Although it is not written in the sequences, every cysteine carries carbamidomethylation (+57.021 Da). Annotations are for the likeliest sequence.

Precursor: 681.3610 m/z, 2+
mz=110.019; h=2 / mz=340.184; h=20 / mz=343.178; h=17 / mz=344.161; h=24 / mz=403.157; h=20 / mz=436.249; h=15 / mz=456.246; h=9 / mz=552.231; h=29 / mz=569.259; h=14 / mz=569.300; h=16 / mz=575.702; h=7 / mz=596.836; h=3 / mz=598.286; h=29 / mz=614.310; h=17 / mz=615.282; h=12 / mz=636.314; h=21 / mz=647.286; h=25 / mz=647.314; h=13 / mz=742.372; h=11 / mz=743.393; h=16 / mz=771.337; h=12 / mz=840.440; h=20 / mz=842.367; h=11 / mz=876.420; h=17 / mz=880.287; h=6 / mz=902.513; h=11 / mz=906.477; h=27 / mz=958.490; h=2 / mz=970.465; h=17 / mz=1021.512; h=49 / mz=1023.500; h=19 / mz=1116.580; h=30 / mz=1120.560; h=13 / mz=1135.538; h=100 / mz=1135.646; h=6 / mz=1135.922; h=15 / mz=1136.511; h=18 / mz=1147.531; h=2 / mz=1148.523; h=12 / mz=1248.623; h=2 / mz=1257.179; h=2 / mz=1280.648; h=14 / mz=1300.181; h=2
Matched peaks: {"y10": 1135.538, "y9": 1021.512, "y8": 906.477, "PEL internal": 340.184, "y4": 436.249, "b4": 456.246, "y11": 1248.623}
Likeliest peptide: ILNDPELMAAFK
Estimated confidence: 0.90
Modifications: none
Matched intensity: 31%
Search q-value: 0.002
Order taken from the database: P5-M8, A9-K12

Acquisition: The origin of the sample is Nicotiana benthamiana. Experimental condition: material: leaf; treatment: TurboID-EYFP-p14 (bait); extract: streptavidin enrichment of biotinylated proteins; dose: 200 µM biotin; time: 40 h post-infiltration plus 6 h biotin; method: timsTOF Pro 2, DDA. The sample was digested using trypsin.